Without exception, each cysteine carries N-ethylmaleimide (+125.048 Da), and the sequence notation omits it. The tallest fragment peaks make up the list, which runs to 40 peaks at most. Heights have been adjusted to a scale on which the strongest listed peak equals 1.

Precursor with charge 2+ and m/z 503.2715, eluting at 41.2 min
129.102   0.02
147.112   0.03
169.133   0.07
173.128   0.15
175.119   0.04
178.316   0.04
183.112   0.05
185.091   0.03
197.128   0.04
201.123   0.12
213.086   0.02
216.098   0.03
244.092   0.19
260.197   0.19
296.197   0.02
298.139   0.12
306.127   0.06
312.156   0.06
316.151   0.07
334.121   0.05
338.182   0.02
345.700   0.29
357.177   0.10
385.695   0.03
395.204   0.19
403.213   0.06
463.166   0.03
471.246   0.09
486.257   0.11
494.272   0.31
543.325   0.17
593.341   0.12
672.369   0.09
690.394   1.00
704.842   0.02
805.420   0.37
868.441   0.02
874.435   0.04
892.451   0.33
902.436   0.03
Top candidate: LSDPVVGYR [0.99]
Chemical formula: C45H72N12O14
Theoretical neutral mass: 1004.5291 Da
Precursor mass error: -0.6 ppm
Share of listed intensity explained: 73%
Bonds covered: 8 of 8
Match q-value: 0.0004
Observed mass: 1004.528 Da
Stretches of unproven order: none
Labelled peaks:
129.102   0.02 (none)
147.112   0.03 (none)
169.133   0.07 (PV-CO internal)
173.128   0.15 (a2)
175.119   0.04 (y1)
178.316   0.04 (none)
183.112   0.05 (b2-H2O)
185.091   0.03 (DP-CO internal)
197.128   0.04 (PV internal)
201.123   0.12 (b2)
213.086   0.02 (DP internal)
216.098   0.03 (none)
244.092   0.19 (none)
260.197   0.19 (none)
296.197   0.02 (PVV internal)
298.139   0.12 (b3-H2O)
306.127   0.06 (none)
312.156   0.06 (DPV internal)
316.151   0.07 (b3)
334.121   0.05 (none)
338.182   0.02 (y2)
345.700   0.29 (y6(2+))
357.177   0.10 (none)
385.695   0.03 (none)
395.204   0.19 (y3)
403.213   0.06 (y7(2+))
463.166   0.03 (none)
471.246   0.09 (none)
486.257   0.11 (none)
494.272   0.31 (y4)
543.325   0.17 (none)
593.341   0.12 (y5)
672.369   0.09 (none)
690.394   1.00 (y6)
704.842   0.02 (none)
805.420   0.37 (y7)
868.441   0.02 (none)
874.435   0.04 (y8-H2O)
892.451   0.33 (y8)
902.436   0.03 (none)

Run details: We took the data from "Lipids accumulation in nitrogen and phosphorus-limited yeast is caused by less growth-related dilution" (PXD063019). Organisms in this study: Yarrowia lipolytica and Rhodotorula toruloides. Sample conditions: strain: IFO0880; material: cells; method: label-free data-dependent acquisition, Orbitrap Fusion Lumos. Enzyme: trypsin. How were the ions fragmented? By HCD.